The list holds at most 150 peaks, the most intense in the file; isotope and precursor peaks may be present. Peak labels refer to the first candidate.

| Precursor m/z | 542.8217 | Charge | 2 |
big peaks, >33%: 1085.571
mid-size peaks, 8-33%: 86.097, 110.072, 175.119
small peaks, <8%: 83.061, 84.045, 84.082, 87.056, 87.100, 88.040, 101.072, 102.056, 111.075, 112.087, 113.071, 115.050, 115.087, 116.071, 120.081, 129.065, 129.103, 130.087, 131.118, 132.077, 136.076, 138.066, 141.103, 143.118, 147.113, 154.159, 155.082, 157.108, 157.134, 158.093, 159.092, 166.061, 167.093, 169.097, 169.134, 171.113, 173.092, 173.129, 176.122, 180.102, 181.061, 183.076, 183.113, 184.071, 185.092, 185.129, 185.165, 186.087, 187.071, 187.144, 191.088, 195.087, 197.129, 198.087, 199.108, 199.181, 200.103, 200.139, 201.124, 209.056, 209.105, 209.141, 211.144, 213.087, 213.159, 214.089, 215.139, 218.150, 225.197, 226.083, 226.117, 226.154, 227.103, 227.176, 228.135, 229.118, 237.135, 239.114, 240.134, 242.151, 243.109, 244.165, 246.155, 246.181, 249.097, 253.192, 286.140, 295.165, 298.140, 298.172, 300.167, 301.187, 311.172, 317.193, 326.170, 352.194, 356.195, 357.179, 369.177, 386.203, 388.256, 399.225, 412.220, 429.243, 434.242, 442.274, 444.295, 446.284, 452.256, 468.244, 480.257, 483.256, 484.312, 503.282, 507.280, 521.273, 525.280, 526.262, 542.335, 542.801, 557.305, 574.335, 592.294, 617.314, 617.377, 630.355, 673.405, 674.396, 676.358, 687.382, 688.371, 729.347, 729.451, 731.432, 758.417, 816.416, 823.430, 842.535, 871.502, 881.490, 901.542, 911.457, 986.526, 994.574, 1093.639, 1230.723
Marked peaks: imm(L/I) 86.097, b2 243.109, y1-H2O 129.103, y7 729.451, b2-NH3 226.083, y8 842.535, y1 147.113, imm(Q-NH3) 84.045, a1 87.056, imm(Q) 101.072, imm(K-NH3) 84.082, y5 503.282, b3 356.195, y2 218.150, y4 388.256, y2-NH3 201.124, imm(D) 88.040, y1-NH3 130.087, imm(L/I) M+1 87.100, y2-H2O 200.139, b4-NH3 452.256
Leading candidate: NQLLLDGIAK
Confidence: 0.99
Mods: none; Precursor error: +0.0 ppm; Share of listed intensity explained: 18%; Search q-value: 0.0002; Source protein: Lipoprotein (SRIMR7_24565, A0ABY3Z5T6); Position in protein: 142-151; Species: Streptomyces rimosus; Neutral mass: 1083.629 Da

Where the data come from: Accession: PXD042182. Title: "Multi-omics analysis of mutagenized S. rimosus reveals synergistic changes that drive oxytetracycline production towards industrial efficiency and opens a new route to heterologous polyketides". This sample is of Streptomyces rimosus subsp. rimosus origin. Conditions of this sample: material: cells. Digestion enzyme: trypsin. Acquisition instrument: Q Exactive HF. Processing: isotope clusters collapsed and converted to charge 1; other peaks left as measured.